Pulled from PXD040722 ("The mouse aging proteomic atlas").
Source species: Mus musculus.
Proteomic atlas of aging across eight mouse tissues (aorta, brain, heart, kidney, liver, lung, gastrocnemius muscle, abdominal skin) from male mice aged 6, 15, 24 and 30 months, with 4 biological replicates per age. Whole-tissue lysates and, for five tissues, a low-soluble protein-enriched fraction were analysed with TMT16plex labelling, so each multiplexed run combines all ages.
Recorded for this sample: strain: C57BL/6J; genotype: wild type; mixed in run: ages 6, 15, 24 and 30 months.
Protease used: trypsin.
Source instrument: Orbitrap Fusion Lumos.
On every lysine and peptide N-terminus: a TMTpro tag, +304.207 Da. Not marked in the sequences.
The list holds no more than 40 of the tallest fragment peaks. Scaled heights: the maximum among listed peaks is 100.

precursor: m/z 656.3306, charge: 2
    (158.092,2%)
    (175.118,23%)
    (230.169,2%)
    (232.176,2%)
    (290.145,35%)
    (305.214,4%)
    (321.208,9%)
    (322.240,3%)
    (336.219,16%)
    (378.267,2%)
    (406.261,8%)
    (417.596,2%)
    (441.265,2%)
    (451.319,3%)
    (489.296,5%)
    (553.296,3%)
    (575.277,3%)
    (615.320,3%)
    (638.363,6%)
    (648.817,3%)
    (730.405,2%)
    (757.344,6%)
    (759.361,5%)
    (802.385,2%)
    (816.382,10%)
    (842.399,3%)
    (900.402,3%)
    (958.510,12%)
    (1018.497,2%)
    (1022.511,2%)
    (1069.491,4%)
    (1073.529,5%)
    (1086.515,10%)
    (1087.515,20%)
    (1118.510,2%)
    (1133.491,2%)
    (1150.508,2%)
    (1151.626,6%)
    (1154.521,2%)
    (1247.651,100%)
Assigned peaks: 175.12 y_1, 290.15 y_2, 575.28 y_5, 759.36 y_7, 406.26 b_1, 553.30 b_2, 1022.51 b_7, 158.09 y_1-17, 842.40 y_8-64, 489.30 b_2-64, 730.41 b_5-64, 958.51 b_7-64, 378.27 a_1, 305.21 intact tag
Proposed peptide: TM(ox)PSGLDDR (99%)
Modified residues: oxidation on M2
Formula: C47[13C]7H91N13[15N]2O20S
Error: +0.4 ppm
Matched intensity: 33%
Bonds covered: 5 of 8
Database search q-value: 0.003
Protein: Dedicator of cytokinesis protein 1 (Dock1, Q8BUR4)
Location: 1616-1624
Protein's organism: Mus musculus
Neutral mass: 1310.647 Da
Residues the ladder does not order: P3-S4, G5-D7